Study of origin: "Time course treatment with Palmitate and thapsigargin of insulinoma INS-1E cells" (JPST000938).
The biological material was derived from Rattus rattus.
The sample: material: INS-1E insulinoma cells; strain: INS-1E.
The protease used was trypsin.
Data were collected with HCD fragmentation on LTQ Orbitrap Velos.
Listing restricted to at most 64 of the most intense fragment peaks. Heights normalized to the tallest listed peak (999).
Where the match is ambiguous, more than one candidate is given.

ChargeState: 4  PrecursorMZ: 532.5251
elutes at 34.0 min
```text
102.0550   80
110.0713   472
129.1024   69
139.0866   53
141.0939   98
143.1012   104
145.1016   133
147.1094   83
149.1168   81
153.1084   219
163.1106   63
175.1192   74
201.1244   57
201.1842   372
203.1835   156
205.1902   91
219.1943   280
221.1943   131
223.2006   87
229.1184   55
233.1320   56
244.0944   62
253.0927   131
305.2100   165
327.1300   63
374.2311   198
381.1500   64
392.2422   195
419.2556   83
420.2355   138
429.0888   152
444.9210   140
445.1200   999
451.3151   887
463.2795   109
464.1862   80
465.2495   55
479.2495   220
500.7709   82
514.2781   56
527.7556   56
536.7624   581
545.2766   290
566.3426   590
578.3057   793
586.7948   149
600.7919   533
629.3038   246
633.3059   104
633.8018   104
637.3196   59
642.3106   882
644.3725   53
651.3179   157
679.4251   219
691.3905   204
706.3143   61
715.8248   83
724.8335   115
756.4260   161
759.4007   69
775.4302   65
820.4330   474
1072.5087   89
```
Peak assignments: y1 451.3151 | y2 566.3426 | y3 679.4251 | b1 392.2422 | b2 463.2795 | b3 578.3057 | b4 691.3905 | b5 820.4330 | b6^2+ 479.2495 | b7 1072.5087 | b7^2+ 536.7624 | b8^2+ 600.7919 | b9^2+ 651.3179 | b10^2+ 724.8335 | b7-H2O^2+ 527.7556 | b9-H2O^2+ 642.3106 | b10-H2O^2+ 715.8248 | DL-CO internal 201.1244 | DL internal 229.1184 | DQ internal 244.0944 | HD internal 253.0927 | HDQ internal 381.1500 | immonium E 102.0550 | immonium H 110.0713 | whole tag 305.2100
Proposed peptides:
#1 (+304.21)-SADLEHDQTM(+15.99)LDK(+304.21) (confidence 0.99)
Molecular formula: C75[13C]14H147N23[15N]2O32S; Error: -2.9 ppm; Residues the ladder does not order: none